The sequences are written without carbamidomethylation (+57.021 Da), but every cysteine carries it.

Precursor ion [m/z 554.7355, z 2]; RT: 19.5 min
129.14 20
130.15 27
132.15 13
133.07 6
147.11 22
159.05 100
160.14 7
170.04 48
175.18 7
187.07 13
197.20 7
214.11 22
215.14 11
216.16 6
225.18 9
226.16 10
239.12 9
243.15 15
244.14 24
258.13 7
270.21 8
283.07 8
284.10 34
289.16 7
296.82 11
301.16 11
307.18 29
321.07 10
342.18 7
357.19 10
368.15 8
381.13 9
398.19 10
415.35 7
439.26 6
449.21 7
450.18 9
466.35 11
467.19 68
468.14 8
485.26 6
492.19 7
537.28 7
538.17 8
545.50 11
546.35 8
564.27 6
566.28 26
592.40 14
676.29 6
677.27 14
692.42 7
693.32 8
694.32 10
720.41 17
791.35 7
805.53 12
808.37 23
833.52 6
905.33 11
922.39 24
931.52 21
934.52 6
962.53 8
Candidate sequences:
  WNNQVCCK, 99%
Modified residues: only the fixed ones; Mass error: -2.3 ppm; Share of listed intensity explained: 40%; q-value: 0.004; Species: Homo sapiens; Order not fixed by the main ion series: none
Annotated peaks:
129.14 y1-H2O
130.15 y1-NH3
147.11 y1
283.07 b2-H2O
284.10 b2-NH3
289.16 y2-H2O
301.16 b2
307.18 y2
398.19 b3-NH3
449.21 y3-H2O
450.18 y3-NH3
467.19 y3
468.14 y3 13C
566.28 y4
676.29 y5-H2O
677.27 y5-NH3
694.32 y5
791.35 y6-NH3
808.37 y6
922.39 y7
962.53 b7

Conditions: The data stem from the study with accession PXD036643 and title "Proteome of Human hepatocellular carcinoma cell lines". The sample was prepared from Homo sapiens. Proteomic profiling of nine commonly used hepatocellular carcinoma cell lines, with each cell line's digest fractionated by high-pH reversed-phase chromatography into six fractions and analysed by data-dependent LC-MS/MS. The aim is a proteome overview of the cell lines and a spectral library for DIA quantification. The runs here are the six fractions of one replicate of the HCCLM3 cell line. Conditions of this sample: run type: fraction series; strain: HCCLM3; material: cultured cells; health: hepatocellular carcinoma; medium: DMEM with 10% fetal bovine serum; extract: whole-cell lysate tryptic peptides, high-pH reversed-phase fractionated; fraction: 3. Protease for the digest: trypsin. The peptide ions were fragmented by HCD; the mass spectrometer was Q Exactive HF. Low-resolution MS/MS; allow 0.5 m/z on fragment masses.